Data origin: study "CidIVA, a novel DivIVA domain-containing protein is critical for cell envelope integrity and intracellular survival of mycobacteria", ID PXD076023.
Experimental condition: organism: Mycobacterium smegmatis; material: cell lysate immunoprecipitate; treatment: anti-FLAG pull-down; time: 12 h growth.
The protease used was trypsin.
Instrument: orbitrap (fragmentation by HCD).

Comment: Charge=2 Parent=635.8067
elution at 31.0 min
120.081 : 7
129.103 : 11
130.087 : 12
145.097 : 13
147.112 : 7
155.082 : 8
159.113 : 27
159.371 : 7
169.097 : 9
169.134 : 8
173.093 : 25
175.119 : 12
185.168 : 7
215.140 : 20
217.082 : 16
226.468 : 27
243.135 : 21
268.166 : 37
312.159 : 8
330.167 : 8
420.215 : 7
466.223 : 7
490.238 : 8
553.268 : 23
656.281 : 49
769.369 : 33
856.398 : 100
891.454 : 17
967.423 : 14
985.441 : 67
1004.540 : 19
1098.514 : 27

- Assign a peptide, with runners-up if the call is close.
  ATLESICYQSR
Estimated confidence: 99%

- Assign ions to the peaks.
  145.10 (a2), 155.08 (b2-H2O), 173.09 (b2), 175.12 (y1), 215.14 (int. TL), 217.08 (int. ES), 243.14 (int. LE), 268.17 (b3-H2O), 330.17 (int. LES), 553.27 (y4), 656.28 (y5), 769.37 (y6), 856.40 (y7), 967.42 (y8-H2O), 985.44 (y8), 1098.51 (y9)

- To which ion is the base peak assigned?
  m/z 856.398 is y7: the last 7 residues (SICYQSR), charge 1+.

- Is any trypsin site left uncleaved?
  The peptide contains none.